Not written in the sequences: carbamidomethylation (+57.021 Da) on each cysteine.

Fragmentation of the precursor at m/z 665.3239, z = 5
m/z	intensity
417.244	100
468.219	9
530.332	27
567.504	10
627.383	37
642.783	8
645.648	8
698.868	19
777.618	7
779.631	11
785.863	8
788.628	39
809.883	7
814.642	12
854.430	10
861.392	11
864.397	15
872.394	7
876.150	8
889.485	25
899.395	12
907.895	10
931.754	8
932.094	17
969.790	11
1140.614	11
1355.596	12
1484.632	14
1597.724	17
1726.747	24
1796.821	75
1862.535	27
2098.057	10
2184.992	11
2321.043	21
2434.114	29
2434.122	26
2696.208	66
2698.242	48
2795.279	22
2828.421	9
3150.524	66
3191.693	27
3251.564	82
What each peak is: 417.24 = y(3)+ | 530.33 = y(4)+ | 627.38 = y(5)+ | 889.49 = y(7)+ | 698.87 = y(11)++ | 3150.52 = y(26)+ | 3251.56 = y(27)+ | 1355.60 = b(12)+ | 1484.63 = b(13)+ | 1597.72 = b(14)+ | 1726.75 = b(15)+ | 2321.04 = b(20)+ | 2434.11 = b(21)+ | 2696.21 = b(23)+ | 899.40 = b(23)+++ | 931.75 = b(24)+++ | 854.43 = y(14)-H2O++ | 932.09 = b(24)+++ isotope
Sequence: ATGEHETISYHEELESIQEHIFDPLLER 0.90
Modifications: none
Molecular formula: C146H220N38O51
Theoretical neutral mass: 3321.5790 Da
Share of listed intensity explained: 57%
Cleavages seen: 12 of 27
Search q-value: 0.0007
Measured neutral mass: 3321.583 Da
Peptide ends: one end was not made by the enzyme
Residues the ladder does not order: G3-E12, S16-I17, Q18-H20, F22-D23, L26-R28

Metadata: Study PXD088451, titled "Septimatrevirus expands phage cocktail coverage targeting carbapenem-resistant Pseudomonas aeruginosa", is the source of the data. Enzymatic digestion was performed using trypsin. Instrument: timsTOF HT.